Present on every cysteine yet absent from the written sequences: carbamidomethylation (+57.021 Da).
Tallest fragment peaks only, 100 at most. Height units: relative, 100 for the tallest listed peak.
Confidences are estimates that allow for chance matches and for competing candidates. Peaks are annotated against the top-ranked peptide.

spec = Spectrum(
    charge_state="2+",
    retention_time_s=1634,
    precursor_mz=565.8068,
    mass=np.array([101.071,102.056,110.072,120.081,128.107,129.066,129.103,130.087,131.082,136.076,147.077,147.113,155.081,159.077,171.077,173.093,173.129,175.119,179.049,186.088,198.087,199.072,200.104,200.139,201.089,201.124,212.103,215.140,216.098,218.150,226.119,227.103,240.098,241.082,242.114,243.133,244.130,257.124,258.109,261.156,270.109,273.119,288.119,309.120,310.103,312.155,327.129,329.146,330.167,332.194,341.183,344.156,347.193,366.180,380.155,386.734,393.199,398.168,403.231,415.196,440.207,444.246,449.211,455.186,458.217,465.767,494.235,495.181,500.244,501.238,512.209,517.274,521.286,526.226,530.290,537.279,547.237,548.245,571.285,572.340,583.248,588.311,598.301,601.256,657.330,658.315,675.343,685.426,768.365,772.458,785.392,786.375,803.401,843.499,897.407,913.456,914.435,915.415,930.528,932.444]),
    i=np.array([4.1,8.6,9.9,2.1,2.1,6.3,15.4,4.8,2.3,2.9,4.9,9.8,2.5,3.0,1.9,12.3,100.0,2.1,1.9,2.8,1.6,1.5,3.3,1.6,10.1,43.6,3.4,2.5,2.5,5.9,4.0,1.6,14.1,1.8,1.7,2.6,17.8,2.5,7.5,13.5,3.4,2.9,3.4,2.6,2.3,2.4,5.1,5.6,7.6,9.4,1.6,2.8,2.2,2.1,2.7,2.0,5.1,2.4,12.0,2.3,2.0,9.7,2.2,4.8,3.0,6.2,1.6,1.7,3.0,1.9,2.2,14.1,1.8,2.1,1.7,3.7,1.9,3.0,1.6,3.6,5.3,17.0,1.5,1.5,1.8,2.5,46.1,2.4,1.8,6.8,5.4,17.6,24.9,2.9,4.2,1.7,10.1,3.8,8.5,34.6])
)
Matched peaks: 147.11 (y1+); 218.15 (y2+); 347.19 (y3+); 444.25 (y4+); 572.34 (y5+); 685.43 (y6+); 772.46 (y7+); 386.73 (y7++); 843.50 (y8+); 930.53 (y9+); 465.77 (y9++); 530.29 (y10++); 201.09 (b2+); 288.12 (b3+); 913.46 (b9+); 129.10 (y1-H2O+); 130.09 (y1-NH3+); 200.14 (y2-H2O+); 201.12 (y2-NH3+); 330.17 (y3-NH3+); 521.29 (y10-H2O++); 270.11 (b3-H2O+); 173.09 (a2+); 102.06 (immonium E)
Peptide matches:
1. AESASLKPEAK (confident, 99%)
Bond coverage: 10 of 10; Protein's organism: Gallus gallus; Residues the ladder does not order: none

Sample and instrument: Experimental condition: organism: Gallus gallus; fraction: high-pH fraction 7. The peptides come from proteins digested with trypsin. Fragmentation by HCD; spectra measured on Q Exactive.